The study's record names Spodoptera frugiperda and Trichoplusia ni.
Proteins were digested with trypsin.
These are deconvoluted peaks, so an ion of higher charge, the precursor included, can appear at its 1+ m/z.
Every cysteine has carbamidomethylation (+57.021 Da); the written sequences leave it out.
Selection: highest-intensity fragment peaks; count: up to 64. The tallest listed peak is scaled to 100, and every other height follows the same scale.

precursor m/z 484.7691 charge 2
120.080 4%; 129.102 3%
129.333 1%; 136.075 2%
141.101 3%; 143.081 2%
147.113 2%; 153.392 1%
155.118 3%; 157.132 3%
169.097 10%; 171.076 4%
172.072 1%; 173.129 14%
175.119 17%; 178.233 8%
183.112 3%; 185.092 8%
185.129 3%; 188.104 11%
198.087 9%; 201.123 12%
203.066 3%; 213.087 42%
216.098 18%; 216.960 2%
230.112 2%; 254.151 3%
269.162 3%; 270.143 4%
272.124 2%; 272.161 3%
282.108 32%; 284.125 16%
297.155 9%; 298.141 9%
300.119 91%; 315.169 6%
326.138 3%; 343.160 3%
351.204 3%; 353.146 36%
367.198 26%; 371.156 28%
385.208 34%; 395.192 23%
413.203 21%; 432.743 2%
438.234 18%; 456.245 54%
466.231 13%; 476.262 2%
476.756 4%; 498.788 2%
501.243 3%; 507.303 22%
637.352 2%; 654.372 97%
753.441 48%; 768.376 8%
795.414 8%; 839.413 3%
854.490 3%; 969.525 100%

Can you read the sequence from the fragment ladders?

At charge 2+, a precursor m/z of 484.7691 gives a neutral mass of 967.524 Da.

With water plus a proton (19.018) as the starting point, the y ladder from the C-terminus reads:
y1 175.119: +156.101 = R
y? 507.303: +332.184 = an unresolved gap
y? 654.372: +147.069 = F
y? 753.441: +99.069 = V
y? 854.490: +101.049 = T
Last y -> MH+ (whole peptide): 114.04 = N

The b series is read from the N-terminus and starts from a proton (1.007):
b2 216.098: +215.091 = possibly N + T, or Q + S
b3 315.169: +99.071 = V

These singly charged ions give only part of the sequence: NTVF[332.184]R.

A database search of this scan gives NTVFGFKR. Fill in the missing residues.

- GFK: calculated 332.185, observed 332.184
Its calculated mass is 967.524 Da, and the precursor gives 967.524.

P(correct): 0.98
Peaks accounted for: 120.080 = immonium F; 175.119 = y_1; 188.104 = a_2; 198.087 = b_2-H2O; 216.098 = b_2; 254.151 = y_4²⁺; 297.155 = b_3-H2O; 298.141 = b_3-NH3; 315.169 = b_3; 476.262 = parent-NH3²⁺; 501.243 = b_5-H2O; 507.303 = y_4; 637.352 = y_5-NH3; 654.372 = y_5; 753.441 = y_6; 854.490 = y_7